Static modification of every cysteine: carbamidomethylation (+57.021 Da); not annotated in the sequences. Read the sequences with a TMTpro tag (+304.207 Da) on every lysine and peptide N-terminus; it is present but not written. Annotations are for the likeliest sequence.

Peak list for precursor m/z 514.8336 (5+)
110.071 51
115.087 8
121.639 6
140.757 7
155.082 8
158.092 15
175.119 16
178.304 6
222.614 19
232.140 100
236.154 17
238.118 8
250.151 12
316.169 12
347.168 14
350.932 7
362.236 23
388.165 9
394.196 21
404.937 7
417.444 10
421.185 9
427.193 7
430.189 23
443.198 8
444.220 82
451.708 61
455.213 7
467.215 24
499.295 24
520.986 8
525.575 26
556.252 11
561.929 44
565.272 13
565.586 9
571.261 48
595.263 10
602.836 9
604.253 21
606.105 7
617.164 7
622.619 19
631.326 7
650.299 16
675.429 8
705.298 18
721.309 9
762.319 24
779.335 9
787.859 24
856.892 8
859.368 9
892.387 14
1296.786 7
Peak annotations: 175.119: y1 +R, 232.140: y2 +G, 347.168: y3 +D, 444.220: y4 +P, 222.614: y4++, 604.253: y5 +C, 705.298: y6 +T, 762.319: y7 +G, 859.368: y8 +P, 430.189: y8++, 721.309: y12++, 892.387: y15++ +DIN, 595.263: y15+++, 362.236: b1 +G, 499.295: b2 +H, 250.151: b2++, 394.196: b4++ +CQ, 451.708: b5++ +D, 565.272: b7++ +IN, 787.859: b10++ +ECR, 525.575: b10+++, 571.261: b11+++ +H, 622.619: b13+++ +PG, 158.092: y1-NH3, 427.193: y4-NH3, 421.185: y8-H2O++, 443.198: b5-NH3++, 631.326: a3, 155.082: int PG, 110.071: imm. H
Peptide: GHCQDINECRHPGTCPDGR 99%
Elemental formula: C95[13C]7H161N35[15N]2O35S3 | Precursor mass error: +0.9 ppm | Intensity explained: 73% | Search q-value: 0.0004 | Observed mass: 2569.132 Da | Stretches of unproven order: C3-Q4, I6-N7, E8-R10

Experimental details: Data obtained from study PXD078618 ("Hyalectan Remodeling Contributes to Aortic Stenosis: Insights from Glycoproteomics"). Source organism: Homo sapiens. Glycoproteomic profiling of human aortic valve leaflets to study extracellular matrix and proteoglycan (hyalectan) remodeling in calcific aortic valve disease. Control valves from transplant donors were compared with noncalcified and calcified regions of diseased valves, multiplexed by TMTpro labelling with a pooled reference channel. Experimental condition: material: aortic valve leaflet; extract: guanidine HCl extract, glycopeptide enriched (HILIC-Z); multiplexed groups: control valve, noncalcified and calcified regions of diseased valve, pooled reference. enzyme=trypsin. The peptide ions were fragmented by HCD; the mass spectrometer was Orbitrap Ascend.